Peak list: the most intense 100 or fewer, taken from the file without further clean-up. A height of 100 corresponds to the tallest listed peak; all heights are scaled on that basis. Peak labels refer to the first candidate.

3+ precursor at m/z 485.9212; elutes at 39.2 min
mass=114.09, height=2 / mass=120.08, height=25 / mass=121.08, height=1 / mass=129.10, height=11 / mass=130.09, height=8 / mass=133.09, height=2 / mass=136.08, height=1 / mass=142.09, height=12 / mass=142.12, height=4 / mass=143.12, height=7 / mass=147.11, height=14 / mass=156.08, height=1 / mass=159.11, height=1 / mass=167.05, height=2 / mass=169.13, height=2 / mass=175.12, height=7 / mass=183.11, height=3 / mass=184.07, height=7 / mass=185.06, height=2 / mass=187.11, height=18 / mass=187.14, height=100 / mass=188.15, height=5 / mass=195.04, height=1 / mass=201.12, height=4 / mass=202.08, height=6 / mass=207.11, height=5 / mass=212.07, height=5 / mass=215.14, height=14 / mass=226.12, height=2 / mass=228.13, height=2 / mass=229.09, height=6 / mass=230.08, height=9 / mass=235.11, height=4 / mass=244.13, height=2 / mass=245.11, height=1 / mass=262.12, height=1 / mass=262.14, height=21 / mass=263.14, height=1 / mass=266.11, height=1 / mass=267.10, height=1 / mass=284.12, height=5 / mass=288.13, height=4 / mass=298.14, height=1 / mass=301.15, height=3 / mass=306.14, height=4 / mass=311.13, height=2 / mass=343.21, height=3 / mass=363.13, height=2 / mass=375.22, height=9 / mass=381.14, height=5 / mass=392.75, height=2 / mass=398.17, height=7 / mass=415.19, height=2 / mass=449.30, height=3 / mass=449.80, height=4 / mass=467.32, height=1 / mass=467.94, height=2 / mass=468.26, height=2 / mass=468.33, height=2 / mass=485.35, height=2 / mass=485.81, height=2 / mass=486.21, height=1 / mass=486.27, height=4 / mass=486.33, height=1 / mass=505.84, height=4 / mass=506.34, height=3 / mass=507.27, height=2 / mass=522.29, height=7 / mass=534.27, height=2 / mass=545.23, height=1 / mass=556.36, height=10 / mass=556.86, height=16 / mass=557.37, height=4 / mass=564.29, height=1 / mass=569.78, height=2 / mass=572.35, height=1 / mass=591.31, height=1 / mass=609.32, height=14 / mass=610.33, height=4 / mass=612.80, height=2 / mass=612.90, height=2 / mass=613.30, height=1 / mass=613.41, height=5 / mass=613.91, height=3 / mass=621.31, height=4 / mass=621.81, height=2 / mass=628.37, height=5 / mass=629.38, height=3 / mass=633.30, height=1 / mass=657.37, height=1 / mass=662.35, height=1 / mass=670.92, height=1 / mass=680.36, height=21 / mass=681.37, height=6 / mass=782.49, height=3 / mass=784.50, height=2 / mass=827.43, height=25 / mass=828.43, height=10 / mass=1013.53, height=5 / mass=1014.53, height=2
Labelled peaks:
immonium F: 120.08
immonium F 13C: 121.08
y1-H2O: 129.10
y1-NH3: 130.09
y1: 147.11
a2: 187.14
a2 13C: 188.15
internal SF-CO: 207.11
b2: 215.14
internal LN: 228.13
internal NN: 229.09
internal SF: 235.11
y2-H2O: 244.13
y2-NH3: 245.11
y2: 262.14
y2 13C: 263.14
internal FAS-H2O: 288.13
internal NK(cm): 301.15
internal FAS: 306.14
y3: 375.22
internal NNK(cm): 415.19
y8 2+: 507.27
y4: 522.29
y9 2+: 564.29
y5-H2O: 591.31
y5: 609.32
y5 13C: 610.33
y10-NH3 2+: 612.80
y10-NH3 2+ 13C: 613.30
y10 2+: 621.31
y10 2+ 13C: 621.81
y6-H2O: 662.35
y6: 680.36
y6 13C: 681.37
y7: 827.43
y7 13C: 828.43
y8: 1013.53
y8 13C: 1014.53
Best candidate: TLNNK(cm)FASFIDK [fair]
Measured neutral mass: 1454.742 Da

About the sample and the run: Species listed for the study: Caenorhabditis elegans and Homo sapiens. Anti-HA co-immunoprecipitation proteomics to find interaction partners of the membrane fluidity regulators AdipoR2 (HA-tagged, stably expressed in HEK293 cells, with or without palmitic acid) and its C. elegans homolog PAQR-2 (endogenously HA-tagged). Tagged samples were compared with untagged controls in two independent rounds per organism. Conditions of this sample: strain: HEK293; material: cells; genotype: HA::AdipoR2 stable expression; extract: anti-HA immunoprecipitate; method: Q Exactive HF, HCD. Protein cleavage by trypsin. Precursor fragmentation: HCD.